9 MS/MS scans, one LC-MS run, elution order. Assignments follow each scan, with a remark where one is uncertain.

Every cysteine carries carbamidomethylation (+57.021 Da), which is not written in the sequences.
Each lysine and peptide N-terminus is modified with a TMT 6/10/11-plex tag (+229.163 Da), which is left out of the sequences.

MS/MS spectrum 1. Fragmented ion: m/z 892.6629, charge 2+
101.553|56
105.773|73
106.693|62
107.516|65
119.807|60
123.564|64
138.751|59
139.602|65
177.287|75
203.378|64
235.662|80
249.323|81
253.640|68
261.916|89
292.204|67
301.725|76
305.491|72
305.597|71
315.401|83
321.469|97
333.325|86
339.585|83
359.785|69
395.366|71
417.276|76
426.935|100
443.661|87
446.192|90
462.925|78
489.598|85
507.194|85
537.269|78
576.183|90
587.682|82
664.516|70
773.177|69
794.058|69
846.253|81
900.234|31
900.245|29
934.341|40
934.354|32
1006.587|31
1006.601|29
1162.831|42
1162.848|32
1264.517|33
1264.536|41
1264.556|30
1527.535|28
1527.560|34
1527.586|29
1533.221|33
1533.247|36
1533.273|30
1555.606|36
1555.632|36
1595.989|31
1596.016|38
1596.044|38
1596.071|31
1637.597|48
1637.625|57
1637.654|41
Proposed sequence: unidentified

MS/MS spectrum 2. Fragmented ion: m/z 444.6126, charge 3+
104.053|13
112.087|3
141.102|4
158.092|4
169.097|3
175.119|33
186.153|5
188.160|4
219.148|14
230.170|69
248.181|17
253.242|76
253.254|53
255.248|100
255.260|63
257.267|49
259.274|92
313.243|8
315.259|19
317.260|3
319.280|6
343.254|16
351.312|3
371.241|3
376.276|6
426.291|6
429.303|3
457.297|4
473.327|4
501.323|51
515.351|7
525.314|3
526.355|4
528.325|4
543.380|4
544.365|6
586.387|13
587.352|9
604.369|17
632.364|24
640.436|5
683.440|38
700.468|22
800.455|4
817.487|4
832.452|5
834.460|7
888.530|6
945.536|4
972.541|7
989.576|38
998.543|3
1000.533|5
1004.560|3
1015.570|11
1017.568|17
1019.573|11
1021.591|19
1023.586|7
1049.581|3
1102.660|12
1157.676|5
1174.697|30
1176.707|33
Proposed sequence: ITGMPAKR
Assignment confidence: high, 85%
Next best: none found
Modified residues: only the fixed ones; Matched intensity: 35%; Bonds covered: 6 of 7
Fragment assignments:
104.053|13 M immonium
112.087|3 R-NH3 immonium
141.102|4 unknown
158.092|4 y1-NH3
169.097|3 unknown
175.119|33 y1
186.153|5 unknown
188.160|4 unknown
219.148|14 unknown
230.170|69 intact tag
248.181|17 unknown
253.242|76 unknown
253.254|53 unknown
255.248|100 unknown
255.260|63 unknown
257.267|49 unknown
259.274|92 unknown
313.243|8 unknown
315.259|19 a1
317.260|3 unknown
319.280|6 unknown
343.254|16 b1
351.312|3 unknown
371.241|3 unknown
376.276|6 unknown
426.291|6 b2-H2O
429.303|3 unknown
457.297|4 unknown
473.327|4 a3
501.323|51 b3
515.351|7 y2-NH3
525.314|3 unknown
526.355|4 int. PAK
528.325|4 unknown
543.380|4 unknown
544.365|6 unknown
586.387|13 y3-NH3
587.352|9 unknown
604.369|17 a4
632.364|24 b4
640.436|5 unknown
683.440|38 y4-NH3
700.468|22 y4
800.455|4 b6
817.487|4 unknown
832.452|5 unknown
834.460|7 unknown
888.530|6 y6
945.536|4 unknown
972.541|7 y7-NH3
989.576|38 y7
998.543|3 unknown
1000.533|5 unknown
1004.560|3 unknown
1015.570|11 unknown
1017.568|17 unknown
1019.573|11 unknown
1021.591|19 unknown
1023.586|7 unknown
1049.581|3 unknown
1102.660|12 unknown
1157.676|5 unknown
1174.697|30 unknown
1176.707|33 unknown

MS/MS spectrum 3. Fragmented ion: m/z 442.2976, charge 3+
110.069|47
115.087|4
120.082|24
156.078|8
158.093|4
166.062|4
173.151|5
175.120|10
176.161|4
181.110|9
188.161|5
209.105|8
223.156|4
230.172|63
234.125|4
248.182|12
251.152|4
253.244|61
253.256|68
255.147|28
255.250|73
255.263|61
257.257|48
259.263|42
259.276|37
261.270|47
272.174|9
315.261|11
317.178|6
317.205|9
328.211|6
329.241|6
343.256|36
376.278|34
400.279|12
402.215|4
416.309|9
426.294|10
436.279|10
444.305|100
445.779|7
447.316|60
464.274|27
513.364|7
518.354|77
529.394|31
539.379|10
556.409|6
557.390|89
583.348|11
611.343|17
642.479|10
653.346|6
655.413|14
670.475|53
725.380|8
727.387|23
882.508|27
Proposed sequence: LTILHAAK
Assignment confidence: very high, 98%
Next best: none found
Modified residues: only the fixed ones; Matched intensity: 45%; Bonds covered: 7 of 7
Fragment assignments:
110.069|47 unknown
115.087|4 unknown
120.082|24 unknown
156.078|8 unknown
158.093|4 unknown
166.062|4 unknown
173.151|5 unknown
175.120|10 unknown
176.161|4 unknown
181.110|9 int. HA-CO
188.161|5 unknown
209.105|8 int. HA
223.156|4 int. LH-CO
230.172|63 intact tag
234.125|4 unknown
248.182|12 unknown
251.152|4 int. LH
253.244|61 unknown
253.256|68 unknown
255.147|28 unknown
255.250|73 unknown
255.263|61 unknown
257.257|48 unknown
259.263|42 unknown
259.276|37 unknown
261.270|47 unknown
272.174|9 unknown
315.261|11 a1
317.178|6 unknown
317.205|9 unknown
328.211|6 y4++
329.241|6 unknown
343.256|36 b1
376.278|34 y1
400.279|12 unknown
402.215|4 unknown
416.309|9 a2
426.294|10 b2-H2O
436.279|10 unknown
444.305|100 b2
445.779|7 unknown
447.316|60 y2
464.274|27 unknown
513.364|7 unknown
518.354|77 y3
529.394|31 a3
539.379|10 b3-H2O
556.409|6 unknown
557.390|89 b3
583.348|11 unknown
611.343|17 unknown
642.479|10 a4
653.346|6 unknown
655.413|14 y4
670.475|53 b4
725.380|8 unknown
727.387|23 unknown
882.508|27 unknown

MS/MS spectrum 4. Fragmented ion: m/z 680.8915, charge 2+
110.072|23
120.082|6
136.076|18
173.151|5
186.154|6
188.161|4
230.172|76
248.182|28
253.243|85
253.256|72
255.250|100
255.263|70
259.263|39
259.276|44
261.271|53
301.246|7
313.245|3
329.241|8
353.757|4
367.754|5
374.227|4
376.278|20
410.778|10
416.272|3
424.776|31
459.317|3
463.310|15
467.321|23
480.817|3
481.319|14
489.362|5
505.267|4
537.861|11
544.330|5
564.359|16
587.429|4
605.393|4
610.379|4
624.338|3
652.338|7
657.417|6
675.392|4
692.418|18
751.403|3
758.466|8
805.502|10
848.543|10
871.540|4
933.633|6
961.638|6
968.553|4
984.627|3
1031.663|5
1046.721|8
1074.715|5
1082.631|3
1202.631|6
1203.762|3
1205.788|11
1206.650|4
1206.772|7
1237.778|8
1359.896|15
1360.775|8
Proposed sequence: GSMFVFSK
Assignment confidence: high, 85%
Next best: none found
Modified residues: only the fixed ones; Matched intensity: 17%; Bonds covered: 6 of 7
Fragment assignments:
110.072|23 unknown
120.082|6 F immonium
136.076|18 unknown
173.151|5 unknown
186.154|6 unknown
188.161|4 unknown
230.172|76 intact tag
248.182|28 unknown
253.243|85 unknown
253.256|72 unknown
255.250|100 unknown
255.263|70 unknown
259.263|39 unknown
259.276|44 unknown
261.271|53 unknown
301.246|7 unknown
313.245|3 unknown
329.241|8 unknown
353.757|4 unknown
367.754|5 unknown
374.227|4 b2
376.278|20 y1
410.778|10 unknown
416.272|3 unknown
424.776|31 unknown
459.317|3 unknown
463.310|15 y2
467.321|23 unknown
480.817|3 unknown
481.319|14 unknown
489.362|5 unknown
505.267|4 b3
537.861|11 unknown
544.330|5 unknown
564.359|16 unknown
587.429|4 unknown
605.393|4 unknown
610.379|4 y3
624.338|3 a4
652.338|7 b4
657.417|6 unknown
675.392|4 unknown
692.418|18 y4-NH3
751.403|3 b5
758.466|8 unknown
805.502|10 unknown
848.543|10 unknown
871.540|4 unknown
933.633|6 unknown
961.638|6 unknown
968.553|4 unknown
984.627|3 unknown
1031.663|5 unknown
1046.721|8 unknown
1074.715|5 unknown
1082.631|3 unknown
1202.631|6 unknown
1203.762|3 unknown
1205.788|11 unknown
1206.650|4 unknown
1206.772|7 unknown
1237.778|8 unknown
1359.896|15 unknown
1360.775|8 precursor
Looks chimeric with: KFNLLYLQTSK (3+), giving y3 564.359, y5 805.502, b3 848.543, b5 1074.715, b6 1237.778

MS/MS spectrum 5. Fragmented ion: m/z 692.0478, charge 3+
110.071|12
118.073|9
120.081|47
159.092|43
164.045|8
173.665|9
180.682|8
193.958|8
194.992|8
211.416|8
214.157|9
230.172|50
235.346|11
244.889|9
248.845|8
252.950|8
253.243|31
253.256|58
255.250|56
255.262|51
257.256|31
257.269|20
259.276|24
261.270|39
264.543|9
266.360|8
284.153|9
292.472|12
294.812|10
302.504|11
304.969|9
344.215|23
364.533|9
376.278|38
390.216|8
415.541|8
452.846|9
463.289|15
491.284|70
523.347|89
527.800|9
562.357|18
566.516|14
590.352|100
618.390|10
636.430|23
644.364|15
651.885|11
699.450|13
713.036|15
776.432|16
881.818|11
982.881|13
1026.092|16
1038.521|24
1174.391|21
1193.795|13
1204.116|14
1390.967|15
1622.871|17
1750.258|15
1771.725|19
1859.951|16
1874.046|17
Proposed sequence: NFVWFDTGNQIFK
Assignment confidence: very high, 98%
Next best: none found
Modified residues: only the fixed ones; Matched intensity: 41%; Bonds covered: 8 of 12
Fragment assignments:
110.071|12 unknown
118.073|9 unknown
120.081|47 F immonium
159.092|43 W immonium
164.045|8 unknown
173.665|9 unknown
180.682|8 unknown
193.958|8 unknown
194.992|8 unknown
211.416|8 unknown
214.157|9 unknown
230.172|50 intact tag
235.346|11 unknown
244.889|9 unknown
248.845|8 unknown
252.950|8 unknown
253.243|31 unknown
253.256|58 unknown
255.250|56 unknown
255.262|51 unknown
257.256|31 unknown
257.269|20 unknown
259.276|24 unknown
261.270|39 unknown
264.543|9 unknown
266.360|8 unknown
284.153|9 unknown
292.472|12 unknown
294.812|10 unknown
302.504|11 unknown
304.969|9 unknown
344.215|23 b1
364.533|9 unknown
376.278|38 y1
390.216|8 unknown
415.541|8 unknown
452.846|9 unknown
463.289|15 a2
491.284|70 b2
523.347|89 y2
527.800|9 unknown
562.357|18 a3
566.516|14 unknown
590.352|100 b3
618.390|10 unknown
636.430|23 y3
644.364|15 unknown
651.885|11 unknown
699.450|13 unknown
713.036|15 unknown
776.432|16 b4
881.818|11 unknown
982.881|13 unknown
1026.092|16 unknown
1038.521|24 b6
1174.391|21 unknown
1193.795|13 unknown
1204.116|14 unknown
1390.967|15 unknown
1622.871|17 unknown
1750.258|15 unknown
1771.725|19 unknown
1859.951|16 unknown
1874.046|17 unknown

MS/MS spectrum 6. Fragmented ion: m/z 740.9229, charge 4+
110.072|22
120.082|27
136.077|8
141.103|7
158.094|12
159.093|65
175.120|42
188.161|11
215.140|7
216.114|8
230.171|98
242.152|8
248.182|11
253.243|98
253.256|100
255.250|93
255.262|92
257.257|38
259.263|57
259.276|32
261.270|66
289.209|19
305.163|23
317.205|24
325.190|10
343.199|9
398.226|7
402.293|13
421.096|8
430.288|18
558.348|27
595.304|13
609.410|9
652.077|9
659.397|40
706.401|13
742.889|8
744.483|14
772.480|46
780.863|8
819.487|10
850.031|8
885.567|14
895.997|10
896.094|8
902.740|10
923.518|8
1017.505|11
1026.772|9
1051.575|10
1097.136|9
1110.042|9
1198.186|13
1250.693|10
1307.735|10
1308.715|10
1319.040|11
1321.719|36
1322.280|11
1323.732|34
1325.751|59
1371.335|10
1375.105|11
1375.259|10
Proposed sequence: none found

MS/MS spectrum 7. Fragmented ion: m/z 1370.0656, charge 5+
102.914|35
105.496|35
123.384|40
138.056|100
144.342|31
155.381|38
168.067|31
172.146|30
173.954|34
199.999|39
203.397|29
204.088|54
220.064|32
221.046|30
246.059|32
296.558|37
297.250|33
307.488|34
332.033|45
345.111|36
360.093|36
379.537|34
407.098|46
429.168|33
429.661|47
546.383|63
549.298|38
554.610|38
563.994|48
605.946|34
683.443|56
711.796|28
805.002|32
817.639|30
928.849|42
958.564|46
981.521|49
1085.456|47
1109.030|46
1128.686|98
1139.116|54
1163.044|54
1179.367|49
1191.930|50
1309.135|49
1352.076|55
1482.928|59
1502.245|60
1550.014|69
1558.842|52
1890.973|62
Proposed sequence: unidentified

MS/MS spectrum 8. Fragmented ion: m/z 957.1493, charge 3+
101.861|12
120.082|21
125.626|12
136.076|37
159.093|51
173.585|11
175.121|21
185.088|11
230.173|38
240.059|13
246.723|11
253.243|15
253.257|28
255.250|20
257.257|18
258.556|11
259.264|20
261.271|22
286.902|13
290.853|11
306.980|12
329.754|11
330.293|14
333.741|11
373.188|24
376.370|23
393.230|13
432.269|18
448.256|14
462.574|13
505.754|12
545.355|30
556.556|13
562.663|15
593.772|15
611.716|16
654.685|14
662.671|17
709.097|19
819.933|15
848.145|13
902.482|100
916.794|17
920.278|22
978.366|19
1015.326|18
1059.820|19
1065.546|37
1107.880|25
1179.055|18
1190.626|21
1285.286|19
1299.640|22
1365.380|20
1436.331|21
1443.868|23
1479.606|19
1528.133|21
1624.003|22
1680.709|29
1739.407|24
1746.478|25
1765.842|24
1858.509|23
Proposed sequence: TTINQDYWFTAGYNSPFQLFAR
Assignment confidence: moderate, 75%
Next best: none found
Fragment assignments:
101.861|12 unknown
120.082|21 F immonium
125.626|12 unknown
136.076|37 Y immonium
159.093|51 W immonium
173.585|11 unknown
175.121|21 y1
185.088|11 unknown
230.173|38 intact tag
240.059|13 unknown
246.723|11 unknown
253.243|15 unknown
253.257|28 unknown
255.250|20 unknown
257.257|18 unknown
258.556|11 unknown
259.264|20 unknown
261.271|22 unknown
286.902|13 unknown
290.853|11 unknown
306.980|12 unknown
329.754|11 unknown
330.293|14 unknown
333.741|11 unknown
373.188|24 int. PFQ
376.370|23 unknown
393.230|13 y3
432.269|18 b2
448.256|14 unknown
462.574|13 unknown
505.754|12 unknown
545.355|30 b3
556.556|13 unknown
562.663|15 unknown
593.772|15 unknown
611.716|16 unknown
654.685|14 unknown
662.671|17 unknown
709.097|19 unknown
819.933|15 unknown
848.145|13 unknown
902.482|100 b6
916.794|17 unknown
920.278|22 unknown
978.366|19 unknown
1015.326|18 unknown
1059.820|19 unknown
1065.546|37 b7
1107.880|25 unknown
1179.055|18 unknown
1190.626|21 unknown
1285.286|19 unknown
1299.640|22 y11
1365.380|20 unknown
1436.331|21 unknown
1443.868|23 unknown
1479.606|19 unknown
1528.133|21 unknown
1624.003|22 unknown
1680.709|29 unknown
1739.407|24 unknown
1746.478|25 unknown
1765.842|24 unknown
1858.509|23 unknown

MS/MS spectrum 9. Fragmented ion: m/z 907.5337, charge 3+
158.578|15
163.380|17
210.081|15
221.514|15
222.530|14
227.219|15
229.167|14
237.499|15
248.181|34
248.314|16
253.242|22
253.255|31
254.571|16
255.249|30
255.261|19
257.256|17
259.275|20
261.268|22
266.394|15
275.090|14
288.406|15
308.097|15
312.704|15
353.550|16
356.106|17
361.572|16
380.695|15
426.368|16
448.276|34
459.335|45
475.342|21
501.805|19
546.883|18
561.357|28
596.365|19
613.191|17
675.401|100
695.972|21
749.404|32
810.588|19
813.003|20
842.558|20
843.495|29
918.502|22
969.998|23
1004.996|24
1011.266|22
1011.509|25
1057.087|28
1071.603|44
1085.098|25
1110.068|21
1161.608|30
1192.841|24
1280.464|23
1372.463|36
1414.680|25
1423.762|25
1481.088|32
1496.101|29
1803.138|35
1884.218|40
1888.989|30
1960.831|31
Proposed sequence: FAINPAIDILLAAQTPFVGYK
Assignment confidence: low, 55%
Next best: none found
Fragment assignments:
158.578|15 unknown
163.380|17 unknown
210.081|15 unknown
221.514|15 unknown
222.530|14 unknown
227.219|15 unknown
229.167|14 unknown
237.499|15 unknown
248.181|34 unknown
248.314|16 unknown
253.242|22 unknown
253.255|31 unknown
254.571|16 unknown
255.249|30 unknown
255.261|19 unknown
257.256|17 unknown
259.275|20 unknown
261.268|22 unknown
266.394|15 unknown
275.090|14 unknown
288.406|15 unknown
308.097|15 unknown
312.704|15 unknown
353.550|16 unknown
356.106|17 unknown
361.572|16 unknown
380.695|15 unknown
426.368|16 unknown
448.276|34 b2
459.335|45 unknown
475.342|21 unknown
501.805|19 unknown
546.883|18 unknown
561.357|28 b3
596.365|19 y3
613.191|17 unknown
675.401|100 b4
695.972|21 unknown
749.404|32 unknown
810.588|19 unknown
813.003|20 unknown
842.558|20 unknown
843.495|29 b6
918.502|22 unknown
969.998|23 unknown
1004.996|24 unknown
1011.266|22 unknown
1011.509|25 unknown
1057.087|28 unknown
1071.603|44 b8
1085.098|25 unknown
1110.068|21 unknown
1161.608|30 unknown
1192.841|24 unknown
1280.464|23 unknown
1372.463|36 unknown
1414.680|25 unknown
1423.762|25 unknown
1481.088|32 unknown
1496.101|29 unknown
1803.138|35 unknown
1884.218|40 unknown
1888.989|30 unknown
1960.831|31 unknown

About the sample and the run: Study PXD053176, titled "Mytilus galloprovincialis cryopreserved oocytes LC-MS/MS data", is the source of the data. Species of origin: Mytilus galloprovincialis. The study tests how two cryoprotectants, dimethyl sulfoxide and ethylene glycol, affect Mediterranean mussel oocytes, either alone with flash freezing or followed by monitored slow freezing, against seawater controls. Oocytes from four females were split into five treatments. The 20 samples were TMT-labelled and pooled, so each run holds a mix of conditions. Conditions of this sample: material: oocytes; multiplexed conditions: seawater control, DMSO 1.5 M, ethylene glycol 1.5 M, each cryoprotectant with flash freezing or monitored slow freezing; fraction: 8. The digest was prepared with trypsin. The mass spectrometer used for acquisition was LTQ Orbitrap Elite.